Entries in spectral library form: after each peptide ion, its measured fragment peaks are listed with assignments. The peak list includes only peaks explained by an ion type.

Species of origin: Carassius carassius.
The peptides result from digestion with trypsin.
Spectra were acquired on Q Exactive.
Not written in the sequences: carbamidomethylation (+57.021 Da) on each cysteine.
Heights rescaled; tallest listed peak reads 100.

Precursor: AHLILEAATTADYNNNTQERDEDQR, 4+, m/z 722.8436
209.104	21	b2
303.177	48	y2
322.186	13	b3
435.270	6	b4
451.755	6	b9-H2O(2+)
502.279	6	b10-H2O(2+)
548.355	5	b5
677.398	11	b6
734.357	4	b14-NH3(2+)
748.437	30	b7
819.470	13	b8
841.362	42	y13(2+)
934.393	12	y15(2+)
984.926	23	y16(2+)
1518.645	14	y12
1796.740	83	y14
1867.779	100	y15
Estimated confidence: 99%

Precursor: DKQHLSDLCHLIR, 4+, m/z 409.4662
175.119	36	y1
201.123	14	LS internal
223.156	7	HL-CO internal
226.119	8	b2-H2O
251.150	10	HL internal
288.203	43	y2
316.151	9	LSD internal
354.180	4	b3-H2O
401.287	85	y3
411.181	4	LCH internal
481.251	8	a4
491.236	8	b4-H2O
492.222	4	b4-NH3
509.246	49	b4
521.323	5	y4-NH3
538.344	100	y4
563.808	5	y9(2+)
698.376	77	y5
806.380	6	b7-H2O
811.460	52	y6
824.388	13	b7
926.491	22	y7
1013.515	74	y8
1263.662	9	y10
1502.785	9	y12-NH3
Estimated confidence: 99%

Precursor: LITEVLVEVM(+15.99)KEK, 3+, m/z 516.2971
199.180	100	a2
227.175	13	b2
330.166	42	TEV internal
443.250	15	ITEV internal
496.272	11	y8(2+)
545.813	18	y9(2+)
551.283	18	y4
586.352	10	y5-CH4SO
650.353	17	y5
779.392	63	y6
814.465	43	y7-CH4SO
878.462	73	y7
927.546	17	y8-CH4SO
991.552	57	y8
1026.625	14	y9-CH4SO
1090.624	14	y9
1320.708	66	y11
Estimated confidence: 99%